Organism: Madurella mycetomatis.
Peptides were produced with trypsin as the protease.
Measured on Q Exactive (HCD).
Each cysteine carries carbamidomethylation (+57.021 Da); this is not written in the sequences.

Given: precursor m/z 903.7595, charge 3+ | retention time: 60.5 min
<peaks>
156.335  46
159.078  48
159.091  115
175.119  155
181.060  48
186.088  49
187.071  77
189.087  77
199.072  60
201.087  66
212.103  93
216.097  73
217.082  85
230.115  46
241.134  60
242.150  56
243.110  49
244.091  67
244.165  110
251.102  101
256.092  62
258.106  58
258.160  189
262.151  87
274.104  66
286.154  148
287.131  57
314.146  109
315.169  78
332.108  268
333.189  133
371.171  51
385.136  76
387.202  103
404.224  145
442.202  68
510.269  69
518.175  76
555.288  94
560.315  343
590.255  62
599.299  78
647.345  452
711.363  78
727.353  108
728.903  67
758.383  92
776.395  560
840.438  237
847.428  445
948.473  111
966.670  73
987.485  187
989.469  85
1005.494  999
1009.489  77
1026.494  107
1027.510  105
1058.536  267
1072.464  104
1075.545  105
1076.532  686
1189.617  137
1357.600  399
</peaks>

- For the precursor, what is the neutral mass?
  Using (m/z − 1.00728) × 3, the mass is 2708.257 Da.

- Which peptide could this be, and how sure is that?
  WVAGGQQLGESEDYLAGTAESGVAASR, near certain, 99%

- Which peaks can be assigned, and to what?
  159.078 is internal-GT, 159.091 is immonium W, 175.119 is y1, 186.088 is internal-GQ, 187.071 is internal-GE, 189.087 is internal-ES-CO, 199.072 is internal-ES-H2O, 201.087 is internal-AE, 212.103 is internal-AGT-H2O, 217.082 is internal-ES, 230.115 is internal-AGT, 242.150 is internal-QL, 243.110 is internal-GGQ, 256.092 is internal-GES-H2O, 258.160 is a2, 262.151 is y2, 274.104 is internal-GES, 286.154 is b2, 314.146 is internal-GQQ, 315.169 is y7-H2O++, 332.108 is internal-SED, 333.189 is y3, 387.202 is y4-NH3, 404.224 is y4, 560.315 is y6, 599.299 is b6, 647.345 is y7, 727.353 is b7, 758.383 is y8-H2O, 776.395 is y8, 840.438 is b8, 847.428 is y9, 948.473 is y10, 987.485 is y11-H2O, 1005.494 is y11, 1026.494 is b10, 1076.532 is y12, 1189.617 is y13, 1357.600 is b13